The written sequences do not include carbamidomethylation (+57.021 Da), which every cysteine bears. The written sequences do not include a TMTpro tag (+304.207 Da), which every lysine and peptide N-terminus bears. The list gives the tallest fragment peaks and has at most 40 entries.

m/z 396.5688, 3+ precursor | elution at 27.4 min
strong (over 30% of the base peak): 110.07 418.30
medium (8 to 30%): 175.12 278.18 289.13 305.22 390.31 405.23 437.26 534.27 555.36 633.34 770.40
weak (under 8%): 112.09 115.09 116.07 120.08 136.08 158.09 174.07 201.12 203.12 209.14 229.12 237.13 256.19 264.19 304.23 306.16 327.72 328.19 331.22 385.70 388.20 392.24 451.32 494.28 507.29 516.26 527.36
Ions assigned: 110.07 -> Imm-H | 418.30 -> b1 | 534.27 -> y4 | 633.34 -> y5 | 175.12 -> y1 | 390.31 -> a1 | 305.22 -> cleaved tag | 405.23 -> y3 | 278.18 -> b2++ | 555.36 -> b2 | 289.13 -> y2-NH3 | 770.40 -> y6 | 229.12 -> internal VE | 516.26 -> y4-H2O | 158.09 -> y1-NH3 | 201.12 -> internal VE-CO | 385.70 -> y6++ | 392.24 -> b4++ | 527.36 -> a2 | 306.16 -> y2 | 209.14 -> internal HV-CO | 507.29 -> b6++ | 237.13 -> internal HV | 112.09 -> Imm-R-NH3 | 328.19 -> internal VEV | 388.20 -> y3-NH3 | 203.12 -> y3++ | 327.72 -> b3++
Peptide call: LHVEVMR (99%)
Formula: C46[13C]7H91N13[15N]2O13S
Mass error: +2.4 ppm
Share of listed intensity explained: 89%
Backbone bonds with an ion: 6 of 6
Stretches of unproven order: none

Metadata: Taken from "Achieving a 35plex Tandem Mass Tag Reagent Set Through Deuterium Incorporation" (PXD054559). The sample comes from Homo sapiens. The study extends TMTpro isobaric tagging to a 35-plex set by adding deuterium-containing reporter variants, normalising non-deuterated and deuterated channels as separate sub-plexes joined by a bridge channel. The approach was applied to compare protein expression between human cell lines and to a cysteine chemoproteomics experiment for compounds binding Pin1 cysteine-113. Sample conditions: material: cells. Proteins were subjected to digestion with trypsin. These are HCD spectra.